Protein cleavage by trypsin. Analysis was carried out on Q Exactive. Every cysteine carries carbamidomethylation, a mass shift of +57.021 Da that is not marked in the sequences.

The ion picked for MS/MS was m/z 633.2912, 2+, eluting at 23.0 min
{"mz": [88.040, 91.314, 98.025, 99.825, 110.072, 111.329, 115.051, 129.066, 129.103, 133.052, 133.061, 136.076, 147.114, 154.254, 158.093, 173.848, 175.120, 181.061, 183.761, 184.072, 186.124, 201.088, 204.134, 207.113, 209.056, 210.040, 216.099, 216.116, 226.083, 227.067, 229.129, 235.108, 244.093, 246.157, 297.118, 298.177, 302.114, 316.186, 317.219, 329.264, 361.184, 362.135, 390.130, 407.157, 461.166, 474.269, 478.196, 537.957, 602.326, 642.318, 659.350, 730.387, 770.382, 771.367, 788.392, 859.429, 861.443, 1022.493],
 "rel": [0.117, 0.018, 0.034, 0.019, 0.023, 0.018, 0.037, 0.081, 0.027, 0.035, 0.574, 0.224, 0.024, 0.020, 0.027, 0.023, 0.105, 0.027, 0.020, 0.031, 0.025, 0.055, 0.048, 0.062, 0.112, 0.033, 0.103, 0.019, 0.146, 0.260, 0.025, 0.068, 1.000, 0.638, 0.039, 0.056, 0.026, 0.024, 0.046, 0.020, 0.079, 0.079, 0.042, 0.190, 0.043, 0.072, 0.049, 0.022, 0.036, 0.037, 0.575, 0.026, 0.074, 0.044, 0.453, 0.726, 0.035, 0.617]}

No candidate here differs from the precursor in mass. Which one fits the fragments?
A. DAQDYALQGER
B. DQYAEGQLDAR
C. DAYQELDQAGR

Option B. Match counts for b and y ions: 3 for A, 12 for B and 4 for C.

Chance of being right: 99%
Peak annotations: 88.040 [a1]; 136.076 [immonium Y]; 158.093 [y1-NH3]; 175.120 [y1]; 201.088 [int. AE]; 207.113 [int. YA-CO]; 216.099 [a2]; 226.083 [b2-H2O]; 227.067 [b2-NH3]; 229.129 [y2-NH3]; 235.108 [int. YA]; 244.093 [b2]; 246.157 [y2]; 361.184 [y3]; 390.130 [b3-NH3]; 407.157 [b3]; 461.166 [b4-NH3]; 474.269 [y4]; 478.196 [b4]; 602.326 [y5]; 642.318 [y6-NH3]; 659.350 [y6]; 770.382 [y7-H2O]; 771.367 [y7-NH3]; 788.392 [y7]; 859.429 [y8]; 1022.493 [y9]